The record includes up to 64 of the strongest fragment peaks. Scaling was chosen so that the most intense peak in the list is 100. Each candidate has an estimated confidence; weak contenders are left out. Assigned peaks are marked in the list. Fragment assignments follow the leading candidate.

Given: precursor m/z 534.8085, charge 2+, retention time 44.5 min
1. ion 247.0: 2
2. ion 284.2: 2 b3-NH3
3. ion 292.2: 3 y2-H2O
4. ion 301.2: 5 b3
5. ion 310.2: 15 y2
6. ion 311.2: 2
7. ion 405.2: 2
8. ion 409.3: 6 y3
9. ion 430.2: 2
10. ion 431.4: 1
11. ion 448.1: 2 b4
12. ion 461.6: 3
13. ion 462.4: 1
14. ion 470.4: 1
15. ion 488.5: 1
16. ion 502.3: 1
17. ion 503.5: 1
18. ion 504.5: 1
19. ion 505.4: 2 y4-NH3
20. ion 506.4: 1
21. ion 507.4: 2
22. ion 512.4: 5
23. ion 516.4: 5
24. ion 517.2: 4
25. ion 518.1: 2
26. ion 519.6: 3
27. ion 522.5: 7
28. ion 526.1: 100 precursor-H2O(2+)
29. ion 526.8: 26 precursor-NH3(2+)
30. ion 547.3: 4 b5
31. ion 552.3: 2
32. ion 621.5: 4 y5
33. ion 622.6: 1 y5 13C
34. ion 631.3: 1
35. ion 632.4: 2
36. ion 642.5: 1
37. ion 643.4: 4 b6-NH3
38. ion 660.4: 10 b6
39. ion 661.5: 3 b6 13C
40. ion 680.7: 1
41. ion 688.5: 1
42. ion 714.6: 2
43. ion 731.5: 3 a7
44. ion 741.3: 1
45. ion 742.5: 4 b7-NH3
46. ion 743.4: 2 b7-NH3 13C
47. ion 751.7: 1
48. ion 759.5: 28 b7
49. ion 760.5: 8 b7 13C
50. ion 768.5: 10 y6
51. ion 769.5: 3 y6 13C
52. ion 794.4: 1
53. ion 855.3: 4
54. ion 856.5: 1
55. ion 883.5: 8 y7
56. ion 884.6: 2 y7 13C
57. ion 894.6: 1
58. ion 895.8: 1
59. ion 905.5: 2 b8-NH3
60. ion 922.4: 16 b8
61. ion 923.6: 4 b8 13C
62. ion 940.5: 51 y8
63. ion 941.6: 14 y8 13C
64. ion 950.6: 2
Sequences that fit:
1. KGDFVIVYK	99%
PTMs: none | Monoisotopic mass: 1067.6015 Da | Precursor mass error: +0.9 ppm | Intensity explained: 82% | Bonds covered: 8 of 8 | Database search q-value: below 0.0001 | From protein: Uncharacterized protein (NWMN_2283, A0A0H3KA78) | Neutral mass: 1067.602 Da | Stretches of unproven order: none

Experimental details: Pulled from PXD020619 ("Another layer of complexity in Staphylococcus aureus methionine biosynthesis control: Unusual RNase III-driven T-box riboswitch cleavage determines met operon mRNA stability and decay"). The biological source of the sample is Staphylococcus aureus subsp. aureus str. Newman. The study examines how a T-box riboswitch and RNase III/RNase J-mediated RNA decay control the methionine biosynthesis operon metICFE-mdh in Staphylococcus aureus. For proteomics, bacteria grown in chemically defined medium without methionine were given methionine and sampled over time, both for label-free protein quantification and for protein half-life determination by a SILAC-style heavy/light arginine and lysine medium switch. Sample conditions: strain: Newman; material: cells; medium: chemically defined medium without methionine; treatment: methionine addition after methionine deprivation; dose: 10 mM methionine; time: 240 min after methionine addition; method: Orbitrap Elite, label-free. Proteolysis was carried out with trypsin. The data were collected using CID fragmentation. Fragment tolerance: 0.5 m/z.